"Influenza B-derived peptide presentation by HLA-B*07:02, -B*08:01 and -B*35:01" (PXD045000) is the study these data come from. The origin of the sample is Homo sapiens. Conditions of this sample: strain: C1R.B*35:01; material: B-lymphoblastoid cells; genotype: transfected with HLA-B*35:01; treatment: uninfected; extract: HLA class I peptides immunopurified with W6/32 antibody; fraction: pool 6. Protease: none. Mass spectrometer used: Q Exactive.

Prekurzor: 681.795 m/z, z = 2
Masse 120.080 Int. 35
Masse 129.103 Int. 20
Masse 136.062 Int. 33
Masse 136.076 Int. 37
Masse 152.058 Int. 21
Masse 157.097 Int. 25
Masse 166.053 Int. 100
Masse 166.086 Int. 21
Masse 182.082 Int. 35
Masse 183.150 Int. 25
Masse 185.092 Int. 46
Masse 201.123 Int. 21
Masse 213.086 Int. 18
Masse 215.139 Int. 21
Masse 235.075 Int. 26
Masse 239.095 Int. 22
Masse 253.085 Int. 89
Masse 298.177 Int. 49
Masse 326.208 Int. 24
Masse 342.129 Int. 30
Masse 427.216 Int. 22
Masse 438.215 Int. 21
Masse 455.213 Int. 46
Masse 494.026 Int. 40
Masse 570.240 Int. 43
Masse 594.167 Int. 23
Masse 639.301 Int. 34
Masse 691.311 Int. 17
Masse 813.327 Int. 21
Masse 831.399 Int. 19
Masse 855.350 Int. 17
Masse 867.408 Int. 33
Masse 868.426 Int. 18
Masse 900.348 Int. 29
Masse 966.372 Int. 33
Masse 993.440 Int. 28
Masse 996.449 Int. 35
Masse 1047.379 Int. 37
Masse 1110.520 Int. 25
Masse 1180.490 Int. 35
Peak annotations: a2 157.10 | y1 166.05 | b2 185.09 | int. PD 213.09 | y2-H2O 235.08 | y2 253.09 | b3 298.18 | int. PDE 342.13 | int. LPDE 455.21 | int. PDEID 570.24 | y5-NH3 594.17 | b6 639.30 | b8 867.41 | b9 996.45 | b11-NH3 1180.49
Sequence: SPLPDEIDENSM[+15.9949]
Assignment confidence: firm, 99%
PTMs: oxidation on M12
Elemental formula: C55H87N13O25S
Calculated mass: 1361.5657 Da
Cleavages seen: 7 of 11
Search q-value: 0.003
Stretches of unproven order: S1-P2, P4-E6, I7-D8